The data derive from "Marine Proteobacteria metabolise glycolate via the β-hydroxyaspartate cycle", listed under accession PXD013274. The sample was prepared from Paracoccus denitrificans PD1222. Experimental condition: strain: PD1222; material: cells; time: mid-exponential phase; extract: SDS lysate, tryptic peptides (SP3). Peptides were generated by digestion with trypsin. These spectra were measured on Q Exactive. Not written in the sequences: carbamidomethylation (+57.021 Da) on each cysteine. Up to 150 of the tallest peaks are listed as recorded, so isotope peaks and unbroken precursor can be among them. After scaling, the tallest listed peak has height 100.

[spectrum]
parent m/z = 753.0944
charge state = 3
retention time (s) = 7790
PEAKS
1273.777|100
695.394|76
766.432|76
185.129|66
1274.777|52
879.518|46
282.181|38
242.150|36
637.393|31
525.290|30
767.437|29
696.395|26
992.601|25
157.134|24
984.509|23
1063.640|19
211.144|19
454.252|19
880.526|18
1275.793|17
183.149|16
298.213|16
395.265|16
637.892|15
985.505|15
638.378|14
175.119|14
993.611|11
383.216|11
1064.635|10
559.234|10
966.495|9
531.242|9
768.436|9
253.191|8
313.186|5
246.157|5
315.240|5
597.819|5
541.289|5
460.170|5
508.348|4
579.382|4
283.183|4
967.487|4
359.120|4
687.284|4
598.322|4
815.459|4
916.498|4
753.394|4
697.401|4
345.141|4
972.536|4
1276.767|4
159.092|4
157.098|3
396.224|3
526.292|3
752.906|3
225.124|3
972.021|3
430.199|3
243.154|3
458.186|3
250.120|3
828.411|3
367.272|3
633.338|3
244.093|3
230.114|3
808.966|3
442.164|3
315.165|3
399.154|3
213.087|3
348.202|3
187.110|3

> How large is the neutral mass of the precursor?
2256.261 Da [(m/z − 1.00728) × 3].

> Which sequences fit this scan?
IALQTDADGVPLALLAGLAAHAR (confidence 0.99)

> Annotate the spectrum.
| m/z | ion |
|---|---|
| 157.098 | internal GV |
| 157.134 | a2+ |
| 175.119 | y1+ |
| 183.149 | internal PL-CO |
| 185.129 | b2+ |
| 211.144 | internal PL |
| 230.114 | internal QT |
| 242.150 | internal LQ |
| 243.154 | internal LQ isotope |
| 244.093 | internal ADG |
| 246.157 | y2+ |
| 282.181 | internal PLA |
| 283.183 | internal PLA isotope |
| 298.213 | b3+ |
| 313.186 | internal ALQ |
| 345.141 | internal QTD |
| 348.202 | y7++ |
| 359.120 | internal DADG |
| 383.216 | y3+ |
| 395.265 | internal PLAL |
| 454.252 | y4+ |
| 508.348 | internal PLALL |
| 525.290 | y5+ |
| 526.292 | y5+ isotope |
| 637.393 | y13++ |
| 637.892 | y13++ isotope |
| 638.378 | y6+ |
| 695.394 | y7+ |
| 696.395 | y7+ isotope |
| 697.401 | y7+ 2nd isotope |
| 766.432 | y8+ |
| 767.437 | y8+ isotope |
| 768.436 | y8+ 2nd isotope |
| 828.411 | b8+ |
| 879.518 | y9+ |
| 880.526 | y9+ isotope |
| 966.495 | b10-H2O+ |
| 972.021 | y20-NH3++ |
| 984.509 | b10+ |
| 985.505 | b10+ isotope |
| 992.601 | y10+ |
| 993.611 | y10+ isotope |
| 1063.640 | y11+ |
| 1064.635 | y11+ isotope |
| 1273.777 | y13+ |
| 1274.777 | y13+ isotope |

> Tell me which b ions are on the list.
b2, b3, b8 and b10.

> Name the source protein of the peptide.
Pyridoxamine 5'-phosphate oxidase-related, FMN-binding protein (Pden_1323, A1B1N4), residues 44 to 66.